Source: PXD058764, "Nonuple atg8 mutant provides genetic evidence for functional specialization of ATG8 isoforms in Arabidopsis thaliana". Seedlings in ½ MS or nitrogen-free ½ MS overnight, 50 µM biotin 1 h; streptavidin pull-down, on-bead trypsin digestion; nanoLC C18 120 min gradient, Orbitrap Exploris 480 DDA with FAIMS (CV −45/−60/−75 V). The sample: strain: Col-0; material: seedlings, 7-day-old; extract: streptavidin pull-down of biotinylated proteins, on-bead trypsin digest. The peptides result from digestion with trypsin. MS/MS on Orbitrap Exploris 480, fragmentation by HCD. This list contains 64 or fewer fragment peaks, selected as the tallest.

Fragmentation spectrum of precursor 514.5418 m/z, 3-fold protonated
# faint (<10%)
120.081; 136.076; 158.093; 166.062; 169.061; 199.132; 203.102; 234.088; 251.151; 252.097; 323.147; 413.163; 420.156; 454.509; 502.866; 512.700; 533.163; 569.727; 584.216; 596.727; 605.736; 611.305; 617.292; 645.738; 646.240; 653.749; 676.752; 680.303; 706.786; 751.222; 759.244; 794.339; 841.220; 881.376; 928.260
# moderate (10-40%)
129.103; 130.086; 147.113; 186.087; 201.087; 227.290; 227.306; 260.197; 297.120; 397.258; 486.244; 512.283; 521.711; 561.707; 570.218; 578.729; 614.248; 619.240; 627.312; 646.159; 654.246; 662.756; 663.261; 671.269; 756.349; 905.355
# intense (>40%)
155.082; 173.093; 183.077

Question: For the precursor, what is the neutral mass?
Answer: 1540.604 Da, the result of (m/z minus 1.00728) times 3.

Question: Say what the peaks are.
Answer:
183.08  b2-H2O
173.09  a2
129.10  y1-H2O
905.36  y7
147.11  y1
521.71  y8²⁺
297.12  b3-H2O
397.26  y3
578.73  y9²⁺
260.20  y2
130.09  y1-NH3
570.22  y9-NH3²⁺
662.76  y11-NH3²⁺
614.25  y10²⁺
512.28  y4
627.31  y5
671.27  y11²⁺
186.09  internal AN
756.35  y6
201.09  b2
251.15  internal HL
605.74  y10-NH3²⁺
706.79  y12²⁺
512.70  y8-H2O²⁺
569.73  y9-H2O²⁺
199.13  y3²⁺
158.09  internal AN-CO
323.15  internal ANH

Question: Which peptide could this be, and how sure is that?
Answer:
* EANANHC(mmts)EDDHLK (prob. 0.99)